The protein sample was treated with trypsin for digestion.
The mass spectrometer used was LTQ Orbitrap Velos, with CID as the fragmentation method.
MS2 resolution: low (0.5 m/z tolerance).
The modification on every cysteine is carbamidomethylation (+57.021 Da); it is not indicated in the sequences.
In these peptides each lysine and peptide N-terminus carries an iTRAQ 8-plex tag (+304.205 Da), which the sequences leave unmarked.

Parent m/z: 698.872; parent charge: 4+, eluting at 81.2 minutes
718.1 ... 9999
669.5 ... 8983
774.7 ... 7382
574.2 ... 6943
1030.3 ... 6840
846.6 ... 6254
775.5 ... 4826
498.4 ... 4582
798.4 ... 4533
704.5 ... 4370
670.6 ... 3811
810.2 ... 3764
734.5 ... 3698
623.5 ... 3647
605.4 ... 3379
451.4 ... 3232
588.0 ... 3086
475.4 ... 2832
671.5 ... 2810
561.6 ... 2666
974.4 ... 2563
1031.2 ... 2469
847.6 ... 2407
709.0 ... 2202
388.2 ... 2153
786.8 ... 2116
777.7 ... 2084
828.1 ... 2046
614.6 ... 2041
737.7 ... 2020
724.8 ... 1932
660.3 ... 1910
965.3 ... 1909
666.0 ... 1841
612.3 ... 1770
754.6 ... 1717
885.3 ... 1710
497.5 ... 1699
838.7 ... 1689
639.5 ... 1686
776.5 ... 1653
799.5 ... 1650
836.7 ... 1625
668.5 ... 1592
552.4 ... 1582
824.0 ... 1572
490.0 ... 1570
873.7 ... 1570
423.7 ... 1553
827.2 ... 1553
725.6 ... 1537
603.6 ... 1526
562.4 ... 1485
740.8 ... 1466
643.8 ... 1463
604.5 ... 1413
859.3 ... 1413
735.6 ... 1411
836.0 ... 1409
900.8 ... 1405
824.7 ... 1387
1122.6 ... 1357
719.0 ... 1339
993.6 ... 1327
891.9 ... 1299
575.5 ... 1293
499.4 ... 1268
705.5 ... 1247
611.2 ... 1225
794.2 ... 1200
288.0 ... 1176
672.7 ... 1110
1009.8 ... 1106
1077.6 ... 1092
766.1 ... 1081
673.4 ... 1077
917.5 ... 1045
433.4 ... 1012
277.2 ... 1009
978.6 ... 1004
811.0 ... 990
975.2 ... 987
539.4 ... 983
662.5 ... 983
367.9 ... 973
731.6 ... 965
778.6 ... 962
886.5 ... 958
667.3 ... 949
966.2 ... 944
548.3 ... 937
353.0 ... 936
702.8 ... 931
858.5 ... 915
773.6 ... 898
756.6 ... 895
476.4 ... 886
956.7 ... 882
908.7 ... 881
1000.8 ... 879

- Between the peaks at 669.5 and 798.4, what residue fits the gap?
  Gap of 128.9 observed, consistent with residue mass 129.0 for glutamate (E).

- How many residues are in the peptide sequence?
  Residues: 23.

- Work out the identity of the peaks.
  498.4 y4; 669.5 y6 +GN; 798.4 y7 +E; 623.5 y11^2; 786.8 y14^2 +NVI; 836.0 y15^2 +V; 900.8 y16^2 +E; 1009.8 y18^2 +AF; 433.4 b1 +Q; 548.3 b2 +D; 605.4 b3 +G; 704.5 b4 +V; 846.6 b6 +AA; 993.6 b7 +F; 1122.6 b8 +E; 718.1 b11^2 +VNV; 774.7 b12^2 +I; 499.4 y4 isotope; 670.6 y6 isotope; 705.5 b4 isotope; 799.5 y7 isotope; 847.6 b6 isotope

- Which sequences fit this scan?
  QDGVAAFEVNVIVM(+15.99)NSEGNPILR, 99%

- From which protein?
  Wnt inhibitory factor 1 (Wif1, Q6IN38, Rattus norvegicus), residues 144 to 166.